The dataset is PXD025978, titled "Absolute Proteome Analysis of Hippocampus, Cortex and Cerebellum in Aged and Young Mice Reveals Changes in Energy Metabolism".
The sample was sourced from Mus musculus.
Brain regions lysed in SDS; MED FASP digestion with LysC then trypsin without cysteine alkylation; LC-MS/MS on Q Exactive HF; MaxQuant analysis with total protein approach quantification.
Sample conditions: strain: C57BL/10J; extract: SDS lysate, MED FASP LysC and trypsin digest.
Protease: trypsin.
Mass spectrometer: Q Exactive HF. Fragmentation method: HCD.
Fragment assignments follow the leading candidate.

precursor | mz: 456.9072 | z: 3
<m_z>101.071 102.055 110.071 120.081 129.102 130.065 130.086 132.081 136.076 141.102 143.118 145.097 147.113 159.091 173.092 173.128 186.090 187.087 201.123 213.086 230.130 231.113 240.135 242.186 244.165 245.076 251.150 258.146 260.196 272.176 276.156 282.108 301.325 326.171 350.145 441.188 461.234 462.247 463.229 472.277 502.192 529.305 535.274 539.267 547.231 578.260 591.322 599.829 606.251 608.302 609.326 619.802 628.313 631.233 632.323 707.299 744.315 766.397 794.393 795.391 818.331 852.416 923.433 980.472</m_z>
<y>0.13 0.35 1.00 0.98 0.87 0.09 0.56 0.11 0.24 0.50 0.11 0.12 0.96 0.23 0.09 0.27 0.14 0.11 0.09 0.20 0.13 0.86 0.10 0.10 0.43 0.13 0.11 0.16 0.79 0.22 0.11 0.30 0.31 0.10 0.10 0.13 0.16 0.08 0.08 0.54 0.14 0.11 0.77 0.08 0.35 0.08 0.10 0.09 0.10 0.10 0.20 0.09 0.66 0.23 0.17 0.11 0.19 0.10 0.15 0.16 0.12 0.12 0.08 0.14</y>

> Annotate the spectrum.
- y(1)+, 147.113
- y(2)+, 276.156
- y(4)+, 461.234
- y(5)+, 608.302
- y(9)++, 535.274
- y(10)++, 628.313
- y(1)-H2O+, 129.102
- y(1)-NH3+, 130.086
- y(2)-H2O+, 258.146
- y(10)-NH3++, 619.802
- a(2)+, 272.176
- internal ARYA, 462.247
- imm Q, 101.071
- imm E, 102.055
- imm F, 120.081
- imm Y, 136.076
- imm W, 159.091

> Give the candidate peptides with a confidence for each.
{"LWARYAFGQEK": 0.99}

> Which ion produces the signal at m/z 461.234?
That's y(4)+ at m/z 461.234, in other words the last 4 residues (GQEK), charge 1+.

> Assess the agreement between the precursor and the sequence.
m/z (calc) = 456.9068; error = +0.8 ppm.